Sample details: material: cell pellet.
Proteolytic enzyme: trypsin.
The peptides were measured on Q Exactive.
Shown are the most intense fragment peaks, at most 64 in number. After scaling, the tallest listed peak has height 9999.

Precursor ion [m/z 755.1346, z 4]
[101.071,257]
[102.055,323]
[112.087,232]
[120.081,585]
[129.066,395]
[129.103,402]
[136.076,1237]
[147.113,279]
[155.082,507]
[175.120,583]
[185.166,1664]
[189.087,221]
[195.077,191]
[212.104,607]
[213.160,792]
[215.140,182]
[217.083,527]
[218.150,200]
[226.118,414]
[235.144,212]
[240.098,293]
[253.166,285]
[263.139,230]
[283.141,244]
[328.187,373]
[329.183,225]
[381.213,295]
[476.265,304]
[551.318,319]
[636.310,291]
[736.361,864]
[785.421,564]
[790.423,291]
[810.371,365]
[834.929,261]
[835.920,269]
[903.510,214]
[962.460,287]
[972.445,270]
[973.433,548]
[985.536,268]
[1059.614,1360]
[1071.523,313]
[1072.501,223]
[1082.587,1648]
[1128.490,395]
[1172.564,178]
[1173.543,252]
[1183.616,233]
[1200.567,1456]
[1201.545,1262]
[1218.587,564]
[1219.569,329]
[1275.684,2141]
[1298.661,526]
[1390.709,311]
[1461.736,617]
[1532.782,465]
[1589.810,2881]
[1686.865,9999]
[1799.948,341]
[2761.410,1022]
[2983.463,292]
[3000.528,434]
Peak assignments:
* 101.07 = a1
* 102.06 = immonium E
* 112.09 = immonium R-NH3
* 129.07 = int. GA
* 136.08 = immonium Y
* 155.08 = int. PG
* 175.12 = y1
* 189.09 = int. DT-CO
* 217.08 = int. DT
* 226.12 = int. PGA
* 235.14 = int. YV-CO
* 240.10 = b2-NH3
* 263.14 = int. YV
* 476.27 = y4
* 790.42 = y7
* 810.37 = b7-NH3
* 834.93 = y16-H2O(2+)
* 903.51 = y8
* 972.45 = b8-H2O
* 973.43 = b8-NH3
* 1059.61 = y9
* 1071.52 = b9-H2O
* 1072.50 = b9-NH3
* 1200.57 = b10-H2O
* 1201.55 = b10-NH3
* 1218.59 = b10
* 1275.68 = y11
* 1390.71 = y12
* 1461.74 = y13
* 1532.78 = y14
* 1589.81 = y15
* 1686.87 = y16
* 1799.95 = y17
* 2761.41 = y25
Suggested sequence: QQGEDRIYVEIPGAADTDRINSIIMGR
Certainty: firm, 99%
Chemical formula: C127H209N39O44S; Calculated mass: 3016.5036 Da; Intensity explained: 69%; Backbone bonds with an ion: 13 of 26; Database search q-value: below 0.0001; Precursor neutral mass: 3016.509 Da; Order taken from the database: G3-E10, T17-D18, N21-I23, I24-G26
Likely also present: LVDTPSLSFGLYAK (2+, m/z 755.92): y1 147.11, b2 213.16, y2 218.15, b3 328.19, y3 381.21, y5 551.32, y7 785.42, y9 985.54, y10 1082.59, y12 1298.66